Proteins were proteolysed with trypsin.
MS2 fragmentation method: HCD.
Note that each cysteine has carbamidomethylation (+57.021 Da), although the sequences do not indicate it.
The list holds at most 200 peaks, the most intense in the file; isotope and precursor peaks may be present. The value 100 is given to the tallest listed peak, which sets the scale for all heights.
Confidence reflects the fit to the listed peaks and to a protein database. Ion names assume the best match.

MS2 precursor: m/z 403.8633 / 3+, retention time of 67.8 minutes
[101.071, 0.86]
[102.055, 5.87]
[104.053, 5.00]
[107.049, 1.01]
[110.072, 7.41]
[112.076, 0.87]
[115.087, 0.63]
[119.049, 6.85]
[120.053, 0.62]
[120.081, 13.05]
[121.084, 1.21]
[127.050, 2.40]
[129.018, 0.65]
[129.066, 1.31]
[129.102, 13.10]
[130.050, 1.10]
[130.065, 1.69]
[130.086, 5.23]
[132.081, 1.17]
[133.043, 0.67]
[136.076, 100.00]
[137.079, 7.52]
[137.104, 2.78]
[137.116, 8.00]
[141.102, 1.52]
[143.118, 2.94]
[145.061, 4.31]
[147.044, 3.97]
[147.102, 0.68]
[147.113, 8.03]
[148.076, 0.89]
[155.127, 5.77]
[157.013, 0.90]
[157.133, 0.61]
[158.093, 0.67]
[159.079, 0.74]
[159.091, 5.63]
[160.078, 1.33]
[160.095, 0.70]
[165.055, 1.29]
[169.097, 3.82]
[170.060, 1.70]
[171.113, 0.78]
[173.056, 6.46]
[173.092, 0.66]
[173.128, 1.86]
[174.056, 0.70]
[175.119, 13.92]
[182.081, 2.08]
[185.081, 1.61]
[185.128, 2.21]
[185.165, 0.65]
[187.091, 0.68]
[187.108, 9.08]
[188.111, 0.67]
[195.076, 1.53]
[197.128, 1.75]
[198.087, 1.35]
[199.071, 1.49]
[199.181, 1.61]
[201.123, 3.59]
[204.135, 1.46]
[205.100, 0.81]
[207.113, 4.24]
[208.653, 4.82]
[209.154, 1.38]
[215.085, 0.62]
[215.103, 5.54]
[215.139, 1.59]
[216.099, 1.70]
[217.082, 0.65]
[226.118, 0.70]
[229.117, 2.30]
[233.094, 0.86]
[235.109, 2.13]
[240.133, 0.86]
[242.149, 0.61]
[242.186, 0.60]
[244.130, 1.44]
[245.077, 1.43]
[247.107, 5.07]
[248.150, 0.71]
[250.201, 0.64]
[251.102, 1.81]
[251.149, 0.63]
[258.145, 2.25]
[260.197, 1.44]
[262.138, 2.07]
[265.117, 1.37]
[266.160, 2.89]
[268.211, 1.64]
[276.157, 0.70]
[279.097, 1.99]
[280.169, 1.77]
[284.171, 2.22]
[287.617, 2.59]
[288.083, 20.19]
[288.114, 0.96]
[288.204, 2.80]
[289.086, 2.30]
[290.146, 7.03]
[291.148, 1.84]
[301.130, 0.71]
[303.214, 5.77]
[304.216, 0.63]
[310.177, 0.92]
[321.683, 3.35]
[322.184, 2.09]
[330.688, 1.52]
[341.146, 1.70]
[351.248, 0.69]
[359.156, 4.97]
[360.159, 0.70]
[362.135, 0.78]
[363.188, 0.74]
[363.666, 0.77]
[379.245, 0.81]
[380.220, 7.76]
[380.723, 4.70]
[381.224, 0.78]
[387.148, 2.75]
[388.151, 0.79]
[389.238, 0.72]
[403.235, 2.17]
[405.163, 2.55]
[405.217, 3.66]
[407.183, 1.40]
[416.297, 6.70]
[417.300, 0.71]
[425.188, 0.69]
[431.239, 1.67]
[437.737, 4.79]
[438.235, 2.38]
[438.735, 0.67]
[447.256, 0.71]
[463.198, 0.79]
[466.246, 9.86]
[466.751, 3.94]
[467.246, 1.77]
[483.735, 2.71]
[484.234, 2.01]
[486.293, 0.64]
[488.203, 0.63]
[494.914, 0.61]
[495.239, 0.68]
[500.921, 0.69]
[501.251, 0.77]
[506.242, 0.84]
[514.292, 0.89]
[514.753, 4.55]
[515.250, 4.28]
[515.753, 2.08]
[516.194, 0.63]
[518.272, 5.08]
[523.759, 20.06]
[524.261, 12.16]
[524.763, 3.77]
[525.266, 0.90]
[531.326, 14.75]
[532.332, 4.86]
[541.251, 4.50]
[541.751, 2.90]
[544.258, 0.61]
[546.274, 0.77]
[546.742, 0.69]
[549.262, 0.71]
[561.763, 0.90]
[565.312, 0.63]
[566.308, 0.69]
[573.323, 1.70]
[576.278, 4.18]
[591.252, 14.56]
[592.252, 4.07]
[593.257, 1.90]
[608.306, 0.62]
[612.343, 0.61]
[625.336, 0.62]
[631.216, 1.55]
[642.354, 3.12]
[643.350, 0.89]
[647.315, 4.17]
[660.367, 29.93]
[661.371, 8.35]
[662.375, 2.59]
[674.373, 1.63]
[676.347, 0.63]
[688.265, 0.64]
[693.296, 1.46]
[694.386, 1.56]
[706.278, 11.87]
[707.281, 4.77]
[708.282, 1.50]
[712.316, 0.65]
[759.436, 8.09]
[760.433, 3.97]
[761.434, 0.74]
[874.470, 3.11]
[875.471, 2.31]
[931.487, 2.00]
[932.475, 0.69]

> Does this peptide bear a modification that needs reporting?
Yes: deamidation on N2.

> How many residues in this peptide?
Peptide length = 10 residues.

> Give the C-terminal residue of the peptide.
That is arginine (R).

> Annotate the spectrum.
y(1) 175.119 | y(2) 303.214 | y(3) 416.297 | y(3)++ 208.653 | y(4) 531.326 | y(5) 660.367 | y(5)++ 330.688 | y(6) 759.436 | y(6)++ 380.220 | y(7) 874.470 | y(7)++ 437.737 | y(8) 931.487 | y(8)++ 466.246 | y(9)++ 523.759 | b(2) 279.097 | y(1)-NH3 158.093 | y(5)-H2O 642.354 | y(5)-H2O++ 321.683 | y(9)-H2O++ 514.753 | a(2) 251.102 | N(deam)G-CO internal 145.061 | N(deam)G internal 173.056 | DV-CO internal 187.108 | VE-CO internal 201.123 | DV internal 215.103 | ED-CO internal 217.082 | VE internal 229.117 | IK internal 242.186 | ED internal 245.077 | N(deam)GD internal 288.083 | immonium E 102.055 | immonium Y 136.076 | immonium Y isotope 137.079 | DV-CO internal isotope 188.111 | y(3)++ isotope 209.154 | N(deam)GD internal isotope 289.086 | y(2) isotope 304.216 | y(5)-H2O++ isotope 322.184 | y(6)++ isotope 380.723 | y(6)++ 2nd isotope 381.224 | y(3) isotope 417.300 | y(7)++ isotope 438.235 | y(7)++ 2nd isotope 438.735 | y(8)++ isotope 466.751 | y(9)-H2O++ isotope 515.250 | y(9)-H2O++ 2nd isotope 515.753 | y(9)++ isotope 524.261 | y(9)++ 2nd isotope 524.763 | y(9)++ 3rd isotope 525.266 | y(4) isotope 532.332 | y(5) isotope 661.371 | y(5) 2nd isotope 662.375 | y(6) isotope 760.433 | y(6) 2nd isotope 761.434 | y(7) isotope 875.471

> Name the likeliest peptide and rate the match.
YN(deam)GDVEDIKR
Reliability: very strong

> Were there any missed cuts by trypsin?
The peptide has 1, after K9.

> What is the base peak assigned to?
Identity of m/z 136.076: immonium Y - the immonium ion of tyrosine.